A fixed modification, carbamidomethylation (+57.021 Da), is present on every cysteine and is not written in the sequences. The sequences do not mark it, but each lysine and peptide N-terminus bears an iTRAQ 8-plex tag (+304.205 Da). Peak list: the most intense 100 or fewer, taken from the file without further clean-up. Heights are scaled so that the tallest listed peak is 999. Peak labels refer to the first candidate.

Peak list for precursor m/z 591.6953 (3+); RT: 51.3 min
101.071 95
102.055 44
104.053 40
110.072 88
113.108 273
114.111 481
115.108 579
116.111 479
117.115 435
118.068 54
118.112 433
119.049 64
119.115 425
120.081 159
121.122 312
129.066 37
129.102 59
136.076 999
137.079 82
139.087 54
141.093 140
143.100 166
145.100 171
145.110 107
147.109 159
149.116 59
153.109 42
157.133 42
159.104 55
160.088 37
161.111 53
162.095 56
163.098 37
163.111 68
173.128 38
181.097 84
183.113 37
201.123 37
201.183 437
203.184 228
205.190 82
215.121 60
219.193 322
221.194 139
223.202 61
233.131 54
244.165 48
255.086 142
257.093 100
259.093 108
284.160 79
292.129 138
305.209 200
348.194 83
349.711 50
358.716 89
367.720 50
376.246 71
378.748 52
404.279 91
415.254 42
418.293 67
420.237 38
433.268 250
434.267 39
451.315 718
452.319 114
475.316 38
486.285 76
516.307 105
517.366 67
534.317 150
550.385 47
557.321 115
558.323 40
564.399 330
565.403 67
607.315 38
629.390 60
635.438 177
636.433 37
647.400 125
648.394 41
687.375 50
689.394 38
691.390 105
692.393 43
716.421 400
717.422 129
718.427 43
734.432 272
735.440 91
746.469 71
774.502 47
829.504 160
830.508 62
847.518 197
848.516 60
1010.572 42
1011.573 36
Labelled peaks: 451.315 = y1 | 564.399 = y2 | 635.438 = y3 | 433.268 = b1 | 534.317 = b2 | 647.400 = b3 | 734.432 = b4 | 847.518 = b5 | 1010.572 = b6 | 746.469 = y4-NH3 | 516.307 = b2-H2O | 629.390 = b3-H2O | 716.421 = b4-H2O | 829.504 = b5-H2O | 173.128 = int. LS-CO | 183.113 = int. LS-H2O | 201.123 = int. LS | 292.129 = int. YQ | 415.254 = int. TLSI | 101.071 = imm(Q) | 136.076 = imm(Y) | 305.209 = whole tag | 113.108 = tag reporter | 114.111 = tag reporter | 115.108 = tag reporter | 116.111 = tag reporter | 117.115 = tag reporter | 118.112 = tag reporter | 119.115 = tag reporter | 121.122 = tag reporter | 137.079 = imm(Y) M+1 | 452.319 = y1 M+1 | 565.403 = y2 M+1 | 717.422 = b4-H2O M+1 | 718.427 = b4-H2O M+2 | 735.440 = b4 M+1 | 830.508 = b5-H2O M+1 | 848.516 = b5 M+1 | 1011.573 = b6 M+1
Suggested sequence: QTLSIYQALK
Match confidence: very strong
Other contenders: none
Chemical formula: C67[13C]14H137N19[15N]2O22; Monoisotopic mass: 1772.0657 Da; Precursor error: -0.9 ppm; Matched intensity: 63%; Cleavages seen: 9 of 9; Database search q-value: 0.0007; Taxon: Homo sapiens; Order not shown by the fragments: none

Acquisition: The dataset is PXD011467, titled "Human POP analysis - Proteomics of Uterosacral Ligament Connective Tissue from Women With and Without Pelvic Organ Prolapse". The sample was sourced from Homo sapiens. The sample: material: uterosacral ligament connective tissue. The protease here was trypsin. The data come from Q Exactive.